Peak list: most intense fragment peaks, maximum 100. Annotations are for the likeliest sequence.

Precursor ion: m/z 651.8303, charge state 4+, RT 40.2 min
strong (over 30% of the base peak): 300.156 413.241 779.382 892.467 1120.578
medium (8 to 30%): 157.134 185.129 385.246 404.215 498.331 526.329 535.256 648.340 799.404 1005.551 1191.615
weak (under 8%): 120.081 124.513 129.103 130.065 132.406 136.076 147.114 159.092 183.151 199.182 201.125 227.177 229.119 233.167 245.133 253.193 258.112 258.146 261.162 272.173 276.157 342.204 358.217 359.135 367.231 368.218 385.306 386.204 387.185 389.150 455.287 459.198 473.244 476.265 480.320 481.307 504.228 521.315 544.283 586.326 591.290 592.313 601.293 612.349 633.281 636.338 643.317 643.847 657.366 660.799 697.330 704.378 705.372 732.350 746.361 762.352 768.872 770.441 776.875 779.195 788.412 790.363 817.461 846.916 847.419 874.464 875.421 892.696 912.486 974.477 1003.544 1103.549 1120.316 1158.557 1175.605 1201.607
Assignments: immonium F 120.08, y1-H2O 129.10, immonium Y 136.08, y1 147.11, immonium W 159.09, a2 233.17, b2 261.16, y4 521.32, y5 636.34, b12^2+ 697.33, b13^2+ 790.36, y6 799.40, b14^2+ 846.92, b14^2+ M+1 847.42, y7 912.49
Suggested sequence: LFFKNGRDDNGEWLIYDFNLK, 90%
Molecular formula: C122H174N30O34 | Precursor mass error: +4.3 ppm | Explained intensity: 7% | Cleavages seen: 8 of 20 | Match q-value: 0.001 | Source protein: Conserved hypothetical archaeal protein (MMP0344, Q6M0C7) | Residues: 273-293 | Species: Methanococcus maripaludis | Observed mass: 2603.292 Da

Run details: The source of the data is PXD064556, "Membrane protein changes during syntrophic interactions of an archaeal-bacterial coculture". Species listed for the study: Nitratidesulfovibrio vulgaris str. Hildenborough and Methanococcus maripaludis S2. The sample: material: whole cells; medium: CCMA medium, anaerobic, 37 °C; time: stationary phase. Enzymatic digestion was performed using trypsin. Acquired on Orbitrap Exploris 480 with HCD.